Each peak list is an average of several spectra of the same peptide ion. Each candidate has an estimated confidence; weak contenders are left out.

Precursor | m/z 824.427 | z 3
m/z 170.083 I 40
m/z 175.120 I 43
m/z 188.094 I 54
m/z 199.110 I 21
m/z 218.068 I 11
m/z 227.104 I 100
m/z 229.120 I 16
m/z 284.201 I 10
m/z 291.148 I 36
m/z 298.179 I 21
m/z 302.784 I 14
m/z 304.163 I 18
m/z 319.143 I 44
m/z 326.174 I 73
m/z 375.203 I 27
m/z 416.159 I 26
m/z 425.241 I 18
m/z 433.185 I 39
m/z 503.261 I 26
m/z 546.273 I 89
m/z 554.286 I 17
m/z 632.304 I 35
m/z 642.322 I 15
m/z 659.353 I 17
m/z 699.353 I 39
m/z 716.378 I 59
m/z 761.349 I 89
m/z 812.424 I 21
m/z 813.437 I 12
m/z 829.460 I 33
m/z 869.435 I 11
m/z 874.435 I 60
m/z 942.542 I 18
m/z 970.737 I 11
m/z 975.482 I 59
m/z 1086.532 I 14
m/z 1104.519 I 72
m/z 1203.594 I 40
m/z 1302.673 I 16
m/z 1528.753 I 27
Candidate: (+57.02)-NFDLLGLLPEVVETIEEQAER [good, 95%]
Calculated monoisotopic mass: 2470.2591 Da; Matched intensity: 67%; Order not shown by the fragments: N1-F2, D3-L8, P9-E10
Peak assignments: y1 175.120, int PE-CO 199.110, int PE 227.104, int DL 229.120, int LLG 284.201, a2 291.148, y2 304.163, b2 319.143, int PEV 326.174, y3 375.203, b3-H2O 416.159, int PEVV 425.241, y4 503.261, int PEVVE 554.286, y5 632.304, b5-H2O 642.322, b6-H2O 699.353, y6 761.349, y7 874.435, y8 975.482, y9 1104.519, y10 1203.594, y11 1302.673, y13 1528.753

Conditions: The biological material was derived from Escherichia coli. The experiment used HCD for fragmentation.